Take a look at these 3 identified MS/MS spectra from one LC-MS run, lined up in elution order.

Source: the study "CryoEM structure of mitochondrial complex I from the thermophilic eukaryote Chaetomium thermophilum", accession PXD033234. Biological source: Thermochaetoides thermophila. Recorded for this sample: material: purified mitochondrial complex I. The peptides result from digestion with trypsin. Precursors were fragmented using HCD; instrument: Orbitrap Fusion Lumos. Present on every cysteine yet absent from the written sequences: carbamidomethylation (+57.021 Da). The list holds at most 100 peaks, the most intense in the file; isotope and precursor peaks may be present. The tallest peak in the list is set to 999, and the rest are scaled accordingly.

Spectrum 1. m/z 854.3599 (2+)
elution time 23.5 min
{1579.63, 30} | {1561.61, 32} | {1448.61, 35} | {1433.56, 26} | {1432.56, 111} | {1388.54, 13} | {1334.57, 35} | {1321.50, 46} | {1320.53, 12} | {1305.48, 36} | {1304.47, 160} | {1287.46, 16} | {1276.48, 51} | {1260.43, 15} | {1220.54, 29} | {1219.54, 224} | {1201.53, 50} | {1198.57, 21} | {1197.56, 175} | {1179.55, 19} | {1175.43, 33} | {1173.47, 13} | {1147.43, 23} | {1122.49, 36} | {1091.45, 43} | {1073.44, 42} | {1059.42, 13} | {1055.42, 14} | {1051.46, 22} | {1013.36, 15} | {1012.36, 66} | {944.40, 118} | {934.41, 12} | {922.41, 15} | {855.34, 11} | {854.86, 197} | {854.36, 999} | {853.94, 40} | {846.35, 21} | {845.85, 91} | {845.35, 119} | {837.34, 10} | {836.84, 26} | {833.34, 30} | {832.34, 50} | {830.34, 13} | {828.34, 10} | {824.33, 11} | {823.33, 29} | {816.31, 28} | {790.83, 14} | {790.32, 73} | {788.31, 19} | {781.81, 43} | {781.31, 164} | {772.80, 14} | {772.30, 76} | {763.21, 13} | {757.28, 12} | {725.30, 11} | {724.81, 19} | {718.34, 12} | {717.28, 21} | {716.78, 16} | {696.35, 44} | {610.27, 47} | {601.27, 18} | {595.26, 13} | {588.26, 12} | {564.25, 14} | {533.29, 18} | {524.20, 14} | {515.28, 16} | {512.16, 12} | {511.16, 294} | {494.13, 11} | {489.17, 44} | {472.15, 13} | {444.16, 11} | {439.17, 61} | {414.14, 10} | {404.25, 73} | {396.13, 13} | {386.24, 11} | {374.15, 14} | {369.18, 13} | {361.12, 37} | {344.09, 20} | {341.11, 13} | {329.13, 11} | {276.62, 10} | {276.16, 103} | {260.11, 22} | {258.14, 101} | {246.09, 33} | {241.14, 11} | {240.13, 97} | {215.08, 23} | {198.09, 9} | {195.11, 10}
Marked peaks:
- y2, 276.16
- y3, 404.25
- y4, 533.29
- y5, 696.35
- y7, 934.41
- y9, 1122.49
- y10, 1219.54
- y10(2+), 610.27
- y11, 1334.57
- y12, 1448.61
- y12(2+), 724.81
- b3, 260.11
- b4, 374.15
- b5, 489.17
- b10, 1012.36
- b11, 1175.43
- b12, 1304.47
- b13, 1432.56
- b13(2+), 716.78
- b14, 1561.61
- b14(2+), 781.31
- y2-18, 258.14
- y3-18, 386.24
- y4-18, 515.28
- y10-18, 1201.53
- y10-18(2+), 601.27
- b5-17, 472.15
- b8-17, 757.28
- b14-18(2+), 772.30
- a11, 1147.43
- a12, 1276.48
- precursor-18(2+), 845.35
- precursor(2+), 854.36
- MN internal, 246.09
- MND internal, 361.12
- b13(2+) 13C, 717.28
- b14(2+) 13C, 781.81
- precursor(2+) 13C, 854.86
- b10 13C, 1013.36
- y10 13C, 1220.54
- b12 13C, 1305.48
- b13 13C, 1433.56
Sequence: GAMNDPSTSEYEKEK and a sodium ion in place of a proton (+21.982 Da), position not fixed by the fragments (confidence 90%)

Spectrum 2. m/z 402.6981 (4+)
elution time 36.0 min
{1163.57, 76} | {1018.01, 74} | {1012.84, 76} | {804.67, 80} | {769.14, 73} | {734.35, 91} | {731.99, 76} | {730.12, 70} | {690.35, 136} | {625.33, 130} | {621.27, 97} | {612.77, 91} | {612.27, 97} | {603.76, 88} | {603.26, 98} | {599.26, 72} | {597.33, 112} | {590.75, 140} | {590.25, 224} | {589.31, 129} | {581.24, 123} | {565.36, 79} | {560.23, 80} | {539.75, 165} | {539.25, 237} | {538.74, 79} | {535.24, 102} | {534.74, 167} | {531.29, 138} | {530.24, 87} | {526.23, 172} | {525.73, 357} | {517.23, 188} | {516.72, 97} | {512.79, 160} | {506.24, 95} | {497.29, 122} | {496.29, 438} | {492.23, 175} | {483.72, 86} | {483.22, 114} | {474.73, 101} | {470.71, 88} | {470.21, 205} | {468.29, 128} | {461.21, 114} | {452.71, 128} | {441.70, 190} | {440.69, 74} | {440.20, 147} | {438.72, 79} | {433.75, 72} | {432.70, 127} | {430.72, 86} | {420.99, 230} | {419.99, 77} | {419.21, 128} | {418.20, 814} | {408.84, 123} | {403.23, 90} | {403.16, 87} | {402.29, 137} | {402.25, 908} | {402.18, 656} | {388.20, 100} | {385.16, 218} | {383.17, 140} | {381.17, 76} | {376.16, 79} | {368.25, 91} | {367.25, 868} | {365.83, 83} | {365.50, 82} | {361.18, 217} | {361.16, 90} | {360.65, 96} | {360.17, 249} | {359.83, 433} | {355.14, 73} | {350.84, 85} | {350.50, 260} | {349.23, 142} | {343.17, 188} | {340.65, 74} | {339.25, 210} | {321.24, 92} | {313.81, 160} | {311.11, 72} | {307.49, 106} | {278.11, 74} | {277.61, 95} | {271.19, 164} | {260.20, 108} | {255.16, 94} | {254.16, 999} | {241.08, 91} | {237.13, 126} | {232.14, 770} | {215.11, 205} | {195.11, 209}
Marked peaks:
- y2, 232.14
- y3, 361.18
- y4, 418.20
- y5, 531.29
- y7(2+), 385.16
- y8(2+), 441.70
- y9(2+), 492.23
- y11(2+), 621.27
- b2, 254.16
- b3, 367.25
- b4, 496.29
- b5, 625.33
- b9(2+), 539.25
- y2-17, 215.11
- y3-18, 343.17
- y7-18(2+), 376.16
- y8-18(2+), 432.70
- y9-18(2+), 483.22
- y11-18(2+), 612.27
- b2-17, 237.13
- b3-18, 349.23
- b9-18(2+), 530.24
- a3, 339.25
- a4, 468.29
- a5, 597.33
- b2 13C, 255.16
- b3 13C, 368.25
- y4 13C, 419.21
- y9-18(2+) 13C, 483.72
- b4 13C, 497.29
- b9(2+) 13C, 539.75
- y11-18(2+) 13C, 612.77
Sequence: RPIEETLAEIGEGR with a calcium ion in place of two protons (+37.947 Da) (unlocalised) (confidence 90%)

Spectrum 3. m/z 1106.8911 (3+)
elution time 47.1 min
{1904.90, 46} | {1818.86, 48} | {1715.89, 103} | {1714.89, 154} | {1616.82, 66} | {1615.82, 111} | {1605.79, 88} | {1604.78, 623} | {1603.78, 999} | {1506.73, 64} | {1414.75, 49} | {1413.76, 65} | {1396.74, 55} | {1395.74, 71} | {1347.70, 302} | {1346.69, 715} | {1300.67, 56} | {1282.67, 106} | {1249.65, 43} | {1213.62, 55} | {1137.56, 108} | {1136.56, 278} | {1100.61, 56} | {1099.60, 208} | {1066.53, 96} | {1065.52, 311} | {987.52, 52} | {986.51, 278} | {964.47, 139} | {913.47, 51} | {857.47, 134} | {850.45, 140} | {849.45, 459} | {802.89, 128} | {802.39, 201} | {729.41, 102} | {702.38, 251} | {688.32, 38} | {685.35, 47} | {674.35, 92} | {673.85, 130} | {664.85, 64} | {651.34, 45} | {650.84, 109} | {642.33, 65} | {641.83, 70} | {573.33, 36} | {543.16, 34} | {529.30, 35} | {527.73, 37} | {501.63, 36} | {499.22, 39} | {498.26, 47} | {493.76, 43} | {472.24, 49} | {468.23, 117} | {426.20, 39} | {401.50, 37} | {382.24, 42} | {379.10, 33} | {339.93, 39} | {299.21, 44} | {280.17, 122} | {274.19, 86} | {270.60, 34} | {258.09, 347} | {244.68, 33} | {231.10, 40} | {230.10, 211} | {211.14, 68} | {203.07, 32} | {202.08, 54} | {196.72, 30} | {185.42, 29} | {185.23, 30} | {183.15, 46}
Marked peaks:
- y2, 274.19
- y6, 702.38
- y7, 849.45
- y8, 964.47
- y9, 1065.52
- y10, 1136.56
- y11, 1249.65
- y12, 1346.69
- y12(2+), 673.85
- y13, 1506.73
- y14, 1603.78
- y14(2+), 802.39
- y17, 1904.90
- b3, 299.21
- b5, 529.30
- b7, 729.41
- b9, 857.47
- b10, 986.51
- b10(2+), 493.76
- b11, 1099.60
- b13, 1300.67
- b13(2+), 650.84
- b14, 1413.76
- b16, 1615.82
- b17, 1714.89
- y6-17, 685.35
- y12-18(2+), 664.85
- b4-18, 382.24
- b13-18, 1282.67
- b13-18(2+), 641.83
- b14-18, 1395.74
- PL-28 internal, 183.15
- NS internal, 202.08
- SD internal, 203.07
- PL internal, 211.14
- PC-28 internal, 230.10
- TE internal, 231.10
- PC internal, 258.09
- PCPL internal, 468.23
- PLATD internal, 498.26
- b13-18(2+) 13C, 642.33
- b13(2+) 13C, 651.34
- y12(2+) 13C, 674.35
- y14(2+) 13C, 802.89
- y7 13C, 850.45
- b10 13C, 987.52
- y9 13C, 1066.53
- b11 13C, 1100.61
- y10 13C, 1137.56
- y12 13C, 1347.70
- b14-18 13C, 1396.74
- y14 13C, 1604.78
- y14 13C2, 1605.79
- b16 13C, 1616.82
- b17 13C, 1715.89
Sequence: KAVTESLGAEINSISDVPCPLATDFPTTEVR picked at isotope +1 (confidence 99%)
Calculated monoisotopic mass: 3316.6497 Da
Bonds covered: 19 of 30
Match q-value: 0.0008